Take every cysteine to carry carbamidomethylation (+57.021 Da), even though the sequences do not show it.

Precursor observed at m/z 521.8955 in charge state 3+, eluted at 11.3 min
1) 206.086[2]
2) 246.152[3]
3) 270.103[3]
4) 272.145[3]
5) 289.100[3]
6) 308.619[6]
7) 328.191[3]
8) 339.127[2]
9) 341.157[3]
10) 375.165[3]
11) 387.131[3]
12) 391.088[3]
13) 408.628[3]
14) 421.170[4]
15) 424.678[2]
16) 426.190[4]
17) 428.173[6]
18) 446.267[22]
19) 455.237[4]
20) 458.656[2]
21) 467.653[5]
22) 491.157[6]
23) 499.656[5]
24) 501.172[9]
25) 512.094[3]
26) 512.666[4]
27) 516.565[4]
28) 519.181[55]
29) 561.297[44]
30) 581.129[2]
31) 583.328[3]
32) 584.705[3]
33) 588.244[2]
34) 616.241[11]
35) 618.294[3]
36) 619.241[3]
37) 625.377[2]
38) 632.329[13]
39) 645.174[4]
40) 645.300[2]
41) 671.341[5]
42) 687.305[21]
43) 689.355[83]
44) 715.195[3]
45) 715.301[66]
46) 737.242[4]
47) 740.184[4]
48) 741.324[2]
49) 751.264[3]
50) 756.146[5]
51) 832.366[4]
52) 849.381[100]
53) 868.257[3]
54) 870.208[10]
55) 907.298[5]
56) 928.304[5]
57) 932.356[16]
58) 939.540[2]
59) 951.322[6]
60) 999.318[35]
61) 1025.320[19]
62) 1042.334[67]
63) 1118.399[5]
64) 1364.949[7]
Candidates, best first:
  KDDCPVCGADTVAR (0.99)
Modifications: only the fixed ones
Precursor mass error: -10.9 ppm
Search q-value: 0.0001
Taxon: Periconia digitata
Observed mass: 1562.665 Da
Residues the ladder does not order: K1-C4, T11-V12, A13-R14
Fragment annotation: {"y2": 246.152, "y5-H2O^2": 272.145, "b5^2": 308.619, "y3-NH3": 328.191, "int. DDC": 391.088, "y4": 446.267, "b4-H2O": 501.172, "b4": 519.181, "y5": 561.297, "b5": 616.241, "y6": 632.329, "y7-H2O": 671.341, "a6": 687.305, "y7": 689.355, "b6": 715.301, "y8-NH3": 832.366, "y8": 849.381, "b8": 932.356, "b10": 1118.399}

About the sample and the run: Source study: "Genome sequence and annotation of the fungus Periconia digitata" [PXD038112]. The sample under study is from Periconia digitata. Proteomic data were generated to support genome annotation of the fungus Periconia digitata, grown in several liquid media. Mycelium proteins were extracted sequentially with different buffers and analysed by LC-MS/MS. Sample details: strain: Y3 (CNCM I-4278); material: mycelium. The proteins had been digested by trypsin. Acquisition instrument: timsTOF Pro.